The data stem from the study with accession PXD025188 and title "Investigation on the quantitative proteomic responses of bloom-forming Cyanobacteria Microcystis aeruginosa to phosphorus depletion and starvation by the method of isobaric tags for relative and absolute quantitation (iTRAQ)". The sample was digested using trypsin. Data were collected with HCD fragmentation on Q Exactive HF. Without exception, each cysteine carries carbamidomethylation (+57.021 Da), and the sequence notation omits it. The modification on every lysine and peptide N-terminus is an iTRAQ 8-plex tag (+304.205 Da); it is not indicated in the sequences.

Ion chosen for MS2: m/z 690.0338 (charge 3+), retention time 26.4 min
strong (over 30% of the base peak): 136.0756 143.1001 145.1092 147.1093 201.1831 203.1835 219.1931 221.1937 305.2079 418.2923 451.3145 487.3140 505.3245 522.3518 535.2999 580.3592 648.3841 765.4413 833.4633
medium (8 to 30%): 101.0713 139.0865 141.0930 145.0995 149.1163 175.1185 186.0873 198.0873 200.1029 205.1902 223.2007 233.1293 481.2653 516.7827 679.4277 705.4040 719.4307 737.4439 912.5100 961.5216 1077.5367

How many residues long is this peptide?
Number of residues: 13.

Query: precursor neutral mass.
With 1.00728 as the proton mass, (m/z − 1.00728) × 3 = 2067.080 Da.

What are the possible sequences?
LSPYFSNTANM[Oxidation]AK
Confidence: 99%

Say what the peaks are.
136.0756 -> imm Y, 305.2079 -> cleaved tag, 418.2923 -> b1, 451.3145 -> y1, 487.3140 -> b2-18, 505.3245 -> b2, 522.3518 -> y2, 719.4307 -> y4-64, 737.4439 -> a4, 765.4413 -> b4, 912.5100 -> b5

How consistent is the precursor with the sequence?
The expected m/z is 690.0380, making the error -6.0 ppm.

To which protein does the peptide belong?
Dihydroorotate dehydrogenase (MAE_38150, B0JPR3), residues 173 to 185.